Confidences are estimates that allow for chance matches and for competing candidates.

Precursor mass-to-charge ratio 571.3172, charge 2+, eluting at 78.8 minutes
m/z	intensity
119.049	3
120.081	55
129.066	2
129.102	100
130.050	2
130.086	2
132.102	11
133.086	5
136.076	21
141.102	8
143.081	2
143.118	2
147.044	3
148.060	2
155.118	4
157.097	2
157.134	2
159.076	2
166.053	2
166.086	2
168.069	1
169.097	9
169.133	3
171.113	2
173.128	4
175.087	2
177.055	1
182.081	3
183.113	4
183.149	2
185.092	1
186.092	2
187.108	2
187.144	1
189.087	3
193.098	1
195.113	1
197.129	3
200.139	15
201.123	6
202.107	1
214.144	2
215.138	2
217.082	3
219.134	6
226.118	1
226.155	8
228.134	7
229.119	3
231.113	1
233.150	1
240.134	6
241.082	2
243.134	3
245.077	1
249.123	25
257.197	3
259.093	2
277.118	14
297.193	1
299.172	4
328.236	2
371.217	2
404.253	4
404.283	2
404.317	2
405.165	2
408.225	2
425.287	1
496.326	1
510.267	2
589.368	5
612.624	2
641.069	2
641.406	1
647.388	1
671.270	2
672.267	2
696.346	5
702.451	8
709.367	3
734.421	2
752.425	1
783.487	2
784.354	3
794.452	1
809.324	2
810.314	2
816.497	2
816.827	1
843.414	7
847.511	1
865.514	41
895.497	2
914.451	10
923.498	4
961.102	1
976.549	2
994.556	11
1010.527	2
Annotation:
- y1, 132.102
- y2, 219.134
- y5, 589.368
- y6, 702.451
- y7, 865.514
- y8, 994.556
- b2, 277.118
- b5, 709.367
- b7, 923.498
- b8, 1010.527
- y2-H2O, 201.123
- y7-H2O, 847.511
- y8-H2O, 976.549
- a2, 249.123
- imm F, 120.081
- imm Y, 136.076
Call: FEYLRLTSL [secure, 99%]
PTMs: none
Error: +1.7 ppm
Matched intensity: 39%
Bond coverage: 7 of 8
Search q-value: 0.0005
Species: Homo sapiens
Precursor neutral mass: 1140.620 Da
Residues whose order the peaks leave open: L6-T7

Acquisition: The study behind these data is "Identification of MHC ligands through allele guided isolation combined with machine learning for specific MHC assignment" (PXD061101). Source organism: Homo sapiens. The sample: strain: LP-1; material: cell line MHC class I immunopeptides; extract: 35% acetonitrile C18 elution. Protease digestion: not performed. Mass spectrometer: Q Exactive. Fragmentation method: HCD.